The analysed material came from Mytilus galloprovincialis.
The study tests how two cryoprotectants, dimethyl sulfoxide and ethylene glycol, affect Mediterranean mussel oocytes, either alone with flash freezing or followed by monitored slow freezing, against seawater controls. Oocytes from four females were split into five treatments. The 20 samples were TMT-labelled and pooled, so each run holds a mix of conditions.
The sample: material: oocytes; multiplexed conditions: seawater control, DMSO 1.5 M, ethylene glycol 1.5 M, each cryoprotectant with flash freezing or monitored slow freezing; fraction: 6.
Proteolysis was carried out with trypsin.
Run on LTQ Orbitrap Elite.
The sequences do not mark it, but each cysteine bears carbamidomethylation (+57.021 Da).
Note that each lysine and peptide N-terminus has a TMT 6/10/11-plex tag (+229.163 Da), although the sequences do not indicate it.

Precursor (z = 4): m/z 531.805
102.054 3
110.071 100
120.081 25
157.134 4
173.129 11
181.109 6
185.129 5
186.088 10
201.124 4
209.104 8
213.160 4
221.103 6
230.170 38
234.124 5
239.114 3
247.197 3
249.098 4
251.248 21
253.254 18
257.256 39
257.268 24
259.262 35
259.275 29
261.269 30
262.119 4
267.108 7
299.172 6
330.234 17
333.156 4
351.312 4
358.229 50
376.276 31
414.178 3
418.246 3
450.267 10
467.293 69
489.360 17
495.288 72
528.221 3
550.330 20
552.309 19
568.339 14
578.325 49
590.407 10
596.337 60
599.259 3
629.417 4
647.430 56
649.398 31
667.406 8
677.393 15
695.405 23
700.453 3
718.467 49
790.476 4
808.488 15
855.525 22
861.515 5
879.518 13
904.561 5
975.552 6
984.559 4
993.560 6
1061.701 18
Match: QHTVLANFEHAGTLK
How sure: 99%
Molecular formula: C90[13C]8H156N24[15N]2O26
Calculated monoisotopic mass: 2123.1893 Da
Cleavages seen: 14 of 14
From protein: Vitellinogen open beta-sheet domain-containing protein (MGAL_10B011716, A0A8B6HL13)
Position in protein: 2145-2159
Peak labels: 102.054 (E immonium) | 110.071 (H immonium) | 120.081 (F immonium) | 157.134 (int. LA-CO) | 173.129 (int. TV-CO) | 181.109 (int. HA-CO) | 185.129 (int. LA) | 186.088 (int. AN) | 201.124 (int. TV) | 209.104 (int. HA) | 213.160 (int. VL) | 221.103 (int. HT-H2O) | 230.170 (intact tag) | 234.124 (int. NF-CO) | 239.114 (int. HT) | 249.098 (int. EH-H2O) | 262.119 (int. NF) | 267.108 (int. EH) | 299.172 (int. LAN) | 330.234 (a1) | 333.156 (int. ANF) | 358.229 (b1) | 376.276 (y1) | 414.178 (int. FEH) | 467.293 (a2) | 489.360 (y2) | 495.288 (b2) | 528.221 (int. NFEH) | 568.339 (a3) | 578.325 (b3-H2O) | 590.407 (y3) | 596.337 (b3) | 629.417 (y4-H2O) | 647.430 (y4) | 667.406 (a4) | 677.393 (b4-H2O) | 695.405 (b4) | 700.453 (y5-H2O) | 718.467 (y5) | 790.476 (b5-H2O) | 808.488 (b5) | 855.525 (y6) | 861.515 (b6-H2O) | 879.518 (b6) | 975.552 (b7-H2O) | 984.559 (y7) | 993.560 (b7)